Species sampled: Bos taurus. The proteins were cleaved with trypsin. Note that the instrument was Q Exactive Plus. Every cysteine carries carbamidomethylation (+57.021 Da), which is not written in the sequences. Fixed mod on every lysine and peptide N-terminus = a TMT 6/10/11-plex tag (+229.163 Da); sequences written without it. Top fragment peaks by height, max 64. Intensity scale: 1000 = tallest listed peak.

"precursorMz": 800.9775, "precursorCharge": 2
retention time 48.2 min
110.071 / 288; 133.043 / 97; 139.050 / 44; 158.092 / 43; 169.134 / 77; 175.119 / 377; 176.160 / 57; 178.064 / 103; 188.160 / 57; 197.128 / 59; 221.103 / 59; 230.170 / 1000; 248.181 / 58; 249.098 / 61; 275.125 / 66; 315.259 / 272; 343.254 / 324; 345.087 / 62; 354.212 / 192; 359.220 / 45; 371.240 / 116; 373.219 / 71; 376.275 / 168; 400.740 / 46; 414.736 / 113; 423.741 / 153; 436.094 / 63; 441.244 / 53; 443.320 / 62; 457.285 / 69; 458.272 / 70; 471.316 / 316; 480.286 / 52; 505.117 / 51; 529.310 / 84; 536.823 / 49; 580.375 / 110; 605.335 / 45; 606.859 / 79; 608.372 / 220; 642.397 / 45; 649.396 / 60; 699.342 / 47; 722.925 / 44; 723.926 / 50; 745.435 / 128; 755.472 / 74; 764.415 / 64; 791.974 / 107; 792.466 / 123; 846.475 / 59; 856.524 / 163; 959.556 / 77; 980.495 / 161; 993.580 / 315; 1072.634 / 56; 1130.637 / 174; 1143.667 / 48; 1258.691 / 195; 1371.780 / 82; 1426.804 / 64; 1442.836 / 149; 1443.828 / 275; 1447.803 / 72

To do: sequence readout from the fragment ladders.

The precursor at m/z 800.9775, charge 2+, has a neutral mass of 1599.940 Da.

The y-ion series, read from the C-terminus, with a start of 19.018 (water plus a proton):
y1 175.119: +156.101 = R
y3 371.240: +196.121 = perhaps P + V (order unknown)
y4 458.272: +87.032 = S
y5 529.310: +71.038 = A
y6 642.397: +113.087 = L/I
y7 755.472: +113.075 = L/I
y8 856.524: +101.052 = T
y9 993.580: +137.056 = H
y10 1130.637: +137.057 = H
y11 1258.691: +128.054 = Q
MH+ minus the last y ion: 342.26 = L/I with the terminal +229.16

b ladder from the N-terminus, baseline proton = 1.007:
b1 343.254: +342.247 = L/I with the terminal +229.16
b2 471.316: +128.062 = Q
b3 608.372: +137.056 = H
b4 745.435: +137.063 = H
b5 846.475: +101.040 = T
b6 959.556: +113.081 = L/I
b7 1072.634: +113.078 = L/I
b8 1143.667: +71.033 = A

So far the sequence reads LQHHTLLAS[196.121]R, with masses in place of the unread parts. Any L could be I.

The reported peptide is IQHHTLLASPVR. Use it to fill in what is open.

- PV: calculated 196.121, observed 196.121
Total: 1599.941 Da calculated, 1599.940 Da from the precursor.

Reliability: confident, 99%
Interpreted peaks:
mz,ion
175.119,y1 +R
371.240,y3 +PV
458.272,y4 +S
529.310,y5 +A
642.397,y6 +L
755.472,y7 +L
856.524,y8 +T
993.580,y9 +H
1130.637,y10 +H
1258.691,y11 +Q
343.254,b1 +I
471.316,b2 +Q
608.372,b3 +H
745.435,b4 +H
846.475,b5 +T
959.556,b6 +L
480.286,b6²⁺
1072.634,b7 +L
536.823,b7²⁺
1143.667,b8 +A
158.092,y1-NH3
354.212,y3-NH3
441.244,y4-NH3
606.859,b9-H2O²⁺
315.259,a1
443.320,a2
580.375,a3
791.974,precursor-H2O²⁺
792.466,precursor-NH3²⁺
169.134,internal PV-CO
197.128,internal PV
275.125,internal HH
110.071,H immonium
230.170,intact tag